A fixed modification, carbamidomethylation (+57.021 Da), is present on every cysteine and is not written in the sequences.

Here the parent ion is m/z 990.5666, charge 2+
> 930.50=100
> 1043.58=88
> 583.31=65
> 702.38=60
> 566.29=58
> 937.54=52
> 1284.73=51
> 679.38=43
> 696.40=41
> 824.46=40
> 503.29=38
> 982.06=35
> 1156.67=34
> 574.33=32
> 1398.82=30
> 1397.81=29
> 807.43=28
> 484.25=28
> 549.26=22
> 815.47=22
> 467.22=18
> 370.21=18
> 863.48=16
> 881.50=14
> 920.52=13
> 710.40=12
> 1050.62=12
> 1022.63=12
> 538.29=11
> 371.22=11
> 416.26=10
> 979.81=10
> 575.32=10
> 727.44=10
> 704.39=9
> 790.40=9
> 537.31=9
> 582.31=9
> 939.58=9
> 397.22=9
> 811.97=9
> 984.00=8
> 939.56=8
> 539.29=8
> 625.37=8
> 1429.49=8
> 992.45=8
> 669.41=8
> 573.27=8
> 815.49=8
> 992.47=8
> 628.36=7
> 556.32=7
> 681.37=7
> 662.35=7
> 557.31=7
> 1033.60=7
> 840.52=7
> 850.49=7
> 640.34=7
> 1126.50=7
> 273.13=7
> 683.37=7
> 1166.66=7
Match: ALANNVLQLLDIQASQLR
Confidence: confident
Elemental formula: C86H150N26O27 | Theoretical neutral mass: 1979.1164 Da | Organism: Homo sapiens | Neutral mass: 1979.119 Da | Specificity: one end was not made by the enzyme
What each peak is:
ion	m/z
y8	930.50
y9	1043.58
b6	583.31
y6	702.38
b6-17	566.29
b9	937.54
y11	1284.73
b7-17	679.38
b7	696.40
b8	824.46
y4	503.29
precursor-17^2	982.06
y10	1156.67
y5	574.33
y12 iso1	1398.82
y12	1397.81
b8-17	807.43
b5	484.25
y7	815.47
b5-17	467.22
b4	370.21
b9-17	920.52
b10	1050.62
a10	1022.63
y3	416.26
y5-18	556.32
y5-17	557.31
b10-17	1033.60

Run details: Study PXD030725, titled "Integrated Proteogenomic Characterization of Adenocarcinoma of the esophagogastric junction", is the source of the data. The sample is from Homo sapiens. The protease here was trypsin. Measurements were performed with autoflex as the instrument.